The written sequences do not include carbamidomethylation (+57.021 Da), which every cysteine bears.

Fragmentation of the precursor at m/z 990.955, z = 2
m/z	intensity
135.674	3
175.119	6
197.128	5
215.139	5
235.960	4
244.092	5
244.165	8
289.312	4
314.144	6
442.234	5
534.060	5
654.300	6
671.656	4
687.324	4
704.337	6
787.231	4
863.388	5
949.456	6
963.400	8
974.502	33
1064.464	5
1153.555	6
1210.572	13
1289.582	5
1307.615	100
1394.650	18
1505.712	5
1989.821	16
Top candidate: LTEDQSPGGFSTTAEDTPK
Assignment confidence: probable, 90%
PTMs: none
Molecular formula: C83H129N21O35
Monoisotopic mass: 1979.8960 Da
Protein match: DNA topoisomerase 2-binding protein 1 (LOC113492968, A0A7E5VE29)
Protein's organism: Trichoplusia ni
Assignments: 1307.615 = y13, 1394.650 = y14, 1210.572 = y12, 244.165 = y2, 1153.555 = y11, 654.300 = y13^2, 949.456 = y9, 1289.582 = y13-H2O, 197.128 = b2-H2O, 244.092 = internal DQ, 215.139 = b2, 442.234 = y4-H2O

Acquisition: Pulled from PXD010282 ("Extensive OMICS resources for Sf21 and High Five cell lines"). Organisms in this study: Spodoptera frugiperda and Trichoplusia ni. Sample details: strain: High Five; material: cells; extract: tryptic peptides, high pH reversed-phase prefractionated; method: MaxQuant Andromeda peak list, HCD FTMS. Proteins were proteolysed with trypsin. Processing: isotope clusters collapsed and converted to charge 1; other peaks left as measured.